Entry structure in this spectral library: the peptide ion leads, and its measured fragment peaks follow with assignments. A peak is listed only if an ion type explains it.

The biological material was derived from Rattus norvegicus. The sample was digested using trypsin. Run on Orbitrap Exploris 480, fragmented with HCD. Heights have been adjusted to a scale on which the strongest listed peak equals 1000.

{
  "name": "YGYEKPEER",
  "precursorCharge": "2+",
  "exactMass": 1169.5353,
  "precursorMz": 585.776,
  "peaks": [[136.076,965,"immonium Y"],[175.118,220,"y1"],[193.096,118,"a2"],[199.106,64,"int(PE-CO)"],[221.092,161,"b2"],[227.104,59,"int(PE)"],[240.133,163,"int(EK-H2O)"],[258.144,69,"int(EK)"],[265.118,54,"int(YE-CO)"],[293.112,82,"int(YE)"],[304.162,326,"y2"],[329.679,85,"y5^2"],[350.133,48,"int(GYE)"],[384.154,186,"b3"],[475.735,254,"y7^2"],[485.200,74,"a4"],[504.244,549,"y8^2"],[513.197,168,"b4"],[530.257,1000,"y4"],[576.764,158,"precursor-H2O^2"],[641.292,48,"b5"],[658.351,454,"y5"],[769.387,54,"y6-H2O"],[787.392,353,"y6"],[867.393,101,"b7"],[950.460,133,"y7"],[1007.479,198,"y8"]]
}
How sure: firm, 99%

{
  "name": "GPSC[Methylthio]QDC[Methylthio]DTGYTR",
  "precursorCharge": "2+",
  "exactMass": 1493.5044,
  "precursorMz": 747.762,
  "peaks": [[127.087,453,"a2"],[136.076,1000,"immonium Y"],[155.081,347,"b2"],[175.119,156,"y1"],[224.103,91,"b3-H2O"],[242.114,233,"b3"],[276.166,69,"y2"],[496.250,130,"y4"],[597.299,275,"y5"],[712.327,164,"y6"],[719.243,136,"y12^2"],[861.319,328,"y7"],[976.350,526,"y8"],[1087.386,118,"y9-NH3"],[1104.409,326,"y9"],[1253.391,322,"y10"],[1340.437,435,"y11"]]
}
How sure: firm, 99%

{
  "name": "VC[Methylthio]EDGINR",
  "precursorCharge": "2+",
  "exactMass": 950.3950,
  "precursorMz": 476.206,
  "peaks": [[175.119,1000,"y1"],[221.078,430,"a2"],[249.072,118,"b2"],[467.201,128,"precursor-H2O^2"],[574.294,311,"y5"],[703.336,555,"y6"],[852.333,589,"y7"]]
}
How sure: good, 95%

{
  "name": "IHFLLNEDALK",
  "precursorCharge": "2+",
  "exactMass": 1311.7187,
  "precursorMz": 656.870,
  "peaks": [[110.071,246,"immonium H"],[129.103,98,"y1-H2O"],[130.086,74,"y1-NH3"],[147.113,181,"y1"],[223.155,209,"a2"],[251.150,841,"b2"],[331.235,73,"y3"],[398.218,328,"b3"],[511.301,76,"b4"],[600.324,556,"y10^2"],[689.349,119,"y6"],[802.432,184,"y7"],[915.512,321,"y8"],[1053.532,102,"b9"],[1062.583,1000,"y9"]]
}
How sure: firm, 99%

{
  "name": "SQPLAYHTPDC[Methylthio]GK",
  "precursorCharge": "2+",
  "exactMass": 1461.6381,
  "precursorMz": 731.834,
  "peaks": [[110.071,96,"immonium H"],[129.102,160,"y1-H2O"],[130.086,69,"y1-NH3"],[147.113,202,"y1"],[199.071,90,"b2-NH3"],[204.134,92,"y2"],[216.098,636,"b2"],[282.181,168,"int(PLA)"],[353.131,181,"y3"],[519.213,82,"y9^2"],[565.212,300,"y5"],[615.276,146,"y11-H2O^2"],[624.281,1000,"y11^2"],[683.351,139,"int(PLAYHT)"],[803.317,216,"y7"],[1037.418,262,"y9"],[1229.543,99,"y11-H2O"],[1247.556,689,"y11"]]
}
How sure: good, 90%